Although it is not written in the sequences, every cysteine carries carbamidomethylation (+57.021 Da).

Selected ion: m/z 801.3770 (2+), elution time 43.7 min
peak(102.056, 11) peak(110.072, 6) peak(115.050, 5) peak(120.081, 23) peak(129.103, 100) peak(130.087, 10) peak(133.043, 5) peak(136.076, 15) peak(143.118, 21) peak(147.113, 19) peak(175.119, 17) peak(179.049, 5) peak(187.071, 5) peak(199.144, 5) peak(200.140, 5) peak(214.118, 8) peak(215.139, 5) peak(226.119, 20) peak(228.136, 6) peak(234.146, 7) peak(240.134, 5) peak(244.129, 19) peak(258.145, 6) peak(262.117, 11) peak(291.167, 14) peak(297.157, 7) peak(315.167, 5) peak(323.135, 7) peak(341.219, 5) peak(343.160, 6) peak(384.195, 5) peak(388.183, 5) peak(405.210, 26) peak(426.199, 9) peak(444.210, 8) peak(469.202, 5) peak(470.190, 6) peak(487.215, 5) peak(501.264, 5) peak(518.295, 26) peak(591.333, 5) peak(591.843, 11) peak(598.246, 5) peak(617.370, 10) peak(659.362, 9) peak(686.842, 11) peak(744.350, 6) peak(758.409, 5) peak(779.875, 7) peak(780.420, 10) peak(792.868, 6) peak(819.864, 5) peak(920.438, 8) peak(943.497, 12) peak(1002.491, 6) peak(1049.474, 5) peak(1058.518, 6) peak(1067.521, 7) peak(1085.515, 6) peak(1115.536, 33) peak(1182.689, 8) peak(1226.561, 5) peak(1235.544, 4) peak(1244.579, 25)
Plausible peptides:
  (carb)-ADKEGDYYVLNGSK: 0.99
Formula: C69H104N18O26
Error: +1.6 ppm
Explained intensity: 55%
Cleavages seen: 12 of 13
Source protein: Short/branched chain specific acyl-CoA dehydrogenase, mitochondrial (ACADSB, P45954)
Position in protein: 192-205
Neutral mass: 1600.739 Da
Stretches of unproven order: Y8-V9
Peak identities: 102.056 -> imm(E) | 115.050 -> b1 | 129.103 -> y1-H2O | 130.087 -> y1-NH3 | 136.076 -> imm(Y) | 147.113 -> y1 | 234.146 -> y2 | 291.167 -> y3 | 297.157 -> internal KEG-H2O | 315.167 -> internal KEG | 388.183 -> y4-NH3 | 405.210 -> y4 | 469.202 -> b4-H2O | 470.190 -> b4-NH3 | 487.215 -> b4 | 501.264 -> y5-NH3 | 518.295 -> y5 | 686.842 -> y12²⁺ | 744.350 -> y13²⁺ | 780.420 -> y7 | 792.868 -> precursor-NH3²⁺ | 943.497 -> y8 | 1058.518 -> y9 | 1115.536 -> y10 | 1226.561 -> y11-H2O | 1244.579 -> y11

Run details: The sample comes from Homo sapiens. Sample details: material: liver tissue; method: LC-MS/MS, Q Exactive HF. The proteins underwent trypsin digestion. Fragmented using HCD.